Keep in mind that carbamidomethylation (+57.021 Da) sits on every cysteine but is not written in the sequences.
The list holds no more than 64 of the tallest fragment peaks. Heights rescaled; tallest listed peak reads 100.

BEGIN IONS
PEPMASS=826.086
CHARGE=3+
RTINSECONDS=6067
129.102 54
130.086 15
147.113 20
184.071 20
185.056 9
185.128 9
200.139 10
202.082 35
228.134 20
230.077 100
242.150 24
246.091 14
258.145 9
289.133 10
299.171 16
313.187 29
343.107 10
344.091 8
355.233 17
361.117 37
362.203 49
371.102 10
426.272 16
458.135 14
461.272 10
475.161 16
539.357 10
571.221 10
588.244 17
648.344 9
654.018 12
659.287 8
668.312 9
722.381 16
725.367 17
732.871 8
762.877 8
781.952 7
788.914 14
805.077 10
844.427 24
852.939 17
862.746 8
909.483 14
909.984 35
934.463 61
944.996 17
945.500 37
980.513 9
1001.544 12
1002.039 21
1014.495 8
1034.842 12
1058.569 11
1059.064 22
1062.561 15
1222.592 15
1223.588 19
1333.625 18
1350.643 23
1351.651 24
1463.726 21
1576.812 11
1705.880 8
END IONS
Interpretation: NDMNLAIQLLQCKPDNFVSQK
Match probability: 99%
Elemental formula: C106H174N30O34S2
Explained intensity: 83%
Cleavages seen: 16 of 20
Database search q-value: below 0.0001
Precursor neutral mass: 2475.236 Da
Labelled peaks:
mz,ion
147.113,y1
362.203,y3
461.272,y4
722.381,y6
934.463,y8
1062.561,y9
1222.592,y10
1350.643,y11
1463.726,y12
1576.812,y13
788.914,y13(2+)
852.939,y14(2+)
909.483,y15(2+)
944.996,y16(2+)
1001.544,y17(2+)
1058.569,y18(2+)
230.077,b2
361.117,b3
475.161,b4
588.244,b5
659.287,b6
129.102,y1-H2O
130.086,y1-NH3
258.145,y2-NH3
1333.625,y11-NH3
844.427,y14-NH3(2+)
343.107,b3-H2O
344.091,b3-NH3
458.135,b4-NH3
571.221,b5-NH3
762.877,b13-H2O(2+)
202.082,a2
185.128,internal LA
200.139,internal NL-CO
228.134,internal NL
242.150,internal IQ
246.091,internal MN
289.133,internal CK
299.171,internal NLA
313.187,internal AIQ
355.233,internal IQL
426.272,internal LAIQ
945.500,y16(2+) isotope
1002.039,y17(2+) isotope
1059.064,y18(2+) isotope
1223.588,y10 isotope
1351.651,y11 isotope

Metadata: Sample: Trichoplusia ni. Conditions of this sample: strain: High Five cells; material: purified recombinant human UBR4/KCMF1/CALM1 complex with copurified insect proteins; extract: HisTrap affinity and size-exclusion purification. The digestion used trypsin. MS2 spectra: HCD, acquired on Orbitrap Exploris 480.